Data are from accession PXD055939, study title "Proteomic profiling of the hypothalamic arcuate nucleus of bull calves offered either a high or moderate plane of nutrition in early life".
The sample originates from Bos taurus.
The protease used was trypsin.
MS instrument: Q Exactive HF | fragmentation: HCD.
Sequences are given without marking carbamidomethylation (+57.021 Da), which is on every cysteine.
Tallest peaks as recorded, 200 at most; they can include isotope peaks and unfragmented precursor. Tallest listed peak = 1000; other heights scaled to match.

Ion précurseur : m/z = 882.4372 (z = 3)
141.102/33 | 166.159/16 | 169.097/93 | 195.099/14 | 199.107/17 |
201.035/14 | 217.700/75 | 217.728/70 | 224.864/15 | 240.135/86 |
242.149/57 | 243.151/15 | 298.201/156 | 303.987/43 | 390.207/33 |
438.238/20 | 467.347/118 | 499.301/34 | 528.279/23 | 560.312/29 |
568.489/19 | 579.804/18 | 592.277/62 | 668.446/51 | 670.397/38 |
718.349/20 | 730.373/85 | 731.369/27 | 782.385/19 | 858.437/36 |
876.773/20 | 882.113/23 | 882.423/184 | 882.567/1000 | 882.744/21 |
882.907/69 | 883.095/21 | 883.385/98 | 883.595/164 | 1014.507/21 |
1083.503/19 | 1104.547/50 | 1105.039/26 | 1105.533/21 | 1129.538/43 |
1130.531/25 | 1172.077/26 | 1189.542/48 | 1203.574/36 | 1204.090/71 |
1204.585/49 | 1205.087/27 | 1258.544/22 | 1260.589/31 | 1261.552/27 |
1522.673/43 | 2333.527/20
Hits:
1. PAAPTPTVNTAHAGAVGPSNELP[Oxidation]GMSGK	low
2. PAAPTPTVNTAHAGAVGPSNELPGM[Oxidation]SGK	very low
Too few site-determining ions to place the modification firmly.
Observed mass: 2644.290 Da
Fragment annotation under the best match: 141.10 = a2, 169.10 = b2, 240.14 = b3, 438.24 = b5, 579.80 = b12++, 592.28 = y6, 876.77 = p-NH3+++, 1104.55 = y23++, 1105.04 = y23++ iso1, 1105.53 = y23++ iso2, 1189.54 = y12, 1203.57 = y25++